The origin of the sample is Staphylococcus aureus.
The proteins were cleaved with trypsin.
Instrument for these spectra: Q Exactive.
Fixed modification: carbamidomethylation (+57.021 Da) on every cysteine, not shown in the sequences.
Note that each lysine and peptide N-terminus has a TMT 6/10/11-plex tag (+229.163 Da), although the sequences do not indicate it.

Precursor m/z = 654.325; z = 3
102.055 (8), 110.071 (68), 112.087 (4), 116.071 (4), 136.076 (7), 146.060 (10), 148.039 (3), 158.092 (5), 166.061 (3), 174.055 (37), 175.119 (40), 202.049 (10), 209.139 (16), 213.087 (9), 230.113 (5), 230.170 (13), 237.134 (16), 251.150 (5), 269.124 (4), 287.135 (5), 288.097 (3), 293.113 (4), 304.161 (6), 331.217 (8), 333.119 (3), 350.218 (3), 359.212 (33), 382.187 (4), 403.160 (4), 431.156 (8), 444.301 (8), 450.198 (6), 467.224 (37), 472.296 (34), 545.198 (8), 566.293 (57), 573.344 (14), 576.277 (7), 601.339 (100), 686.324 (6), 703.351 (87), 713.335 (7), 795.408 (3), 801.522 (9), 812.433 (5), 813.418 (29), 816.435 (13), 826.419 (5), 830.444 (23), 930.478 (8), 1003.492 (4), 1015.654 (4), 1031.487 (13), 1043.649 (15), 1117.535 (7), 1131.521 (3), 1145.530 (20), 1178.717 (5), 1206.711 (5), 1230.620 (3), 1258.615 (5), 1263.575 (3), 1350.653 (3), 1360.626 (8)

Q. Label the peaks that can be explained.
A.
- 175.119: y1
- 304.161: y2
- 467.224: y3
- 566.293: y4
- 703.351: y5
- 816.435: y6
- 930.478: y7
- 1263.575: y9
- 1360.626: y10
- 359.212: b1
- 472.296: b2
- 601.339: b3
- 813.418: b5
- 1031.487: b6
- 1145.530: b7
- 1258.615: b8
- 158.092: y1-NH3
- 287.135: y2-NH3
- 450.198: y3-NH3
- 686.324: y5-NH3
- 1131.521: y8-NH3
- 795.408: b5-H2O
- 331.217: a1
- 444.301: a2
- 573.344: a3
- 1003.492: a6
- 1117.535: a7
- 1230.620: a8
- 209.139: int(HV-CO)
- 213.087: int(PD)
- 237.134: int(HV)
- 251.150: int(IH)
- 293.113: int(YE)
- 333.119: int(W(diox)N)
- 350.218: int(IHV)
- 431.156: int(PDW(diox))
- 545.198: int(PDW(diox)N)
- 102.055: imm(E)
- 110.071: imm(H)
- 112.087: imm(R-NH3)
- 136.076: imm(Y)
- 230.170: whole tag

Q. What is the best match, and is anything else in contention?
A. EIEPDW(diox)NIHVYER
Posterior probability: 90%